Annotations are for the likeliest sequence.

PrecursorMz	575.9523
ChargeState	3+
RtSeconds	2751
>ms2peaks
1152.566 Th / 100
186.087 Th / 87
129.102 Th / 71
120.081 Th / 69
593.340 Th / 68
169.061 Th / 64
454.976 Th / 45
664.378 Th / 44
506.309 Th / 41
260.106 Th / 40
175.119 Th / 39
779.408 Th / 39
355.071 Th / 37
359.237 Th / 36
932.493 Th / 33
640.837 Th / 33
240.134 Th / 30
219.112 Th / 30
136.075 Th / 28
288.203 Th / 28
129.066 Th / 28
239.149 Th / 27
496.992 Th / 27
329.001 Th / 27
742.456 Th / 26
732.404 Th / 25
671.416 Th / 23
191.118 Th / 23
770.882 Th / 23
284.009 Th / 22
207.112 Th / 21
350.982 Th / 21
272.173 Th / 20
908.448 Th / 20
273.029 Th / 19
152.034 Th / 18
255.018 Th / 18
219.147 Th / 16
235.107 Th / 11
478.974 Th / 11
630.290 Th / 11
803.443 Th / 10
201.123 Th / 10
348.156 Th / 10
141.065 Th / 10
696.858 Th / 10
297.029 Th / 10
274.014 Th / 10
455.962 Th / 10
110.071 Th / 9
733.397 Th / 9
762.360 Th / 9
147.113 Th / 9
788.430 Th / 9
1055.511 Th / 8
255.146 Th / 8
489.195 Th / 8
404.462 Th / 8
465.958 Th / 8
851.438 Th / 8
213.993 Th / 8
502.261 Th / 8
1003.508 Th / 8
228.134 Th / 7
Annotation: 1152.566 (y10), 186.087 (b2), 120.081 (imm F), 593.340 (y5), 169.061 (b2-NH3), 664.378 (y6), 506.309 (y4), 260.106 (internal-QM), 175.119 (y1), 779.408 (y7), 359.237 (y3), 640.837 (y11++), 219.112 (internal-FA), 288.203 (y2), 191.118 (internal-FA-CO), 207.112 (internal-SF-CO), 908.448 (y8), 235.107 (internal-SF), 1055.511 (y9), 489.195 (internal-PFED)
Proposed peptides: {"GQMQKPFEDASFALR as its M+1 isotope": "90%"}
PTMs: none | Explained intensity: 50% | Backbone bonds with an ion: 12 of 14 | Species: Homo sapiens | Neutral mass: 1724.835 Da (M+1 peak) | Residues whose order the peaks leave open: G1-Q2, M3-Q4

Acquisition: The sample was prepared from Homo sapiens. Protease: trypsin. Precursor fragmentation: HCD.